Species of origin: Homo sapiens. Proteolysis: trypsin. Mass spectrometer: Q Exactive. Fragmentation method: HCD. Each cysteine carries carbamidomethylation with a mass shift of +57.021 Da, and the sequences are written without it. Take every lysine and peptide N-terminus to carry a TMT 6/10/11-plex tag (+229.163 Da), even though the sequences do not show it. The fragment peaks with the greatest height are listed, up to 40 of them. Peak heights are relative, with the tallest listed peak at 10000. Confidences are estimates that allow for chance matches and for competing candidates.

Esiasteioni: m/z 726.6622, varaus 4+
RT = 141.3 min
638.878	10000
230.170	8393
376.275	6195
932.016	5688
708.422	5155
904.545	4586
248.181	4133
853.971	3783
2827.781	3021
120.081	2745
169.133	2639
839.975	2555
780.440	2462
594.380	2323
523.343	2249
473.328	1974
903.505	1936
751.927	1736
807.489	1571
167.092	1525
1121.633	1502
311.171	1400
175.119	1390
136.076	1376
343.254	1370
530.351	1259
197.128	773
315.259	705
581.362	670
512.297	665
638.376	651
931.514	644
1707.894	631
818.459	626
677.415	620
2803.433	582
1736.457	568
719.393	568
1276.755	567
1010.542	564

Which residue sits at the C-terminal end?
K, lysine.

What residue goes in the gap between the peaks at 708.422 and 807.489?
The gap equals 99.067 and corresponds to valine (V), which has a residue mass of 99.068.

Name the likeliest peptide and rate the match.
LTSTATKDPEGFVGHPVNAFK
Chance of being right: 99%

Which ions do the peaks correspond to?
120.081: Imm-F
169.133: internal PV-CO
197.128: internal PV
230.170: cleaved tag
311.171: internal PVN
315.259: a1
343.254: b1
376.275: y1
523.343: y2
530.351: internal ATK
581.362: b7++
594.380: y3
638.878: b8++
708.422: y4
751.927: b10++
780.440: b11++
807.489: y5
853.971: b12++
903.505: b13++
904.545: y6
932.016: b14++
1276.755: b8

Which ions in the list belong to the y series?
y1, y2, y3, y4, y5 and y6.

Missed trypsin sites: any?
Missed cleavage count: 1; located after K7.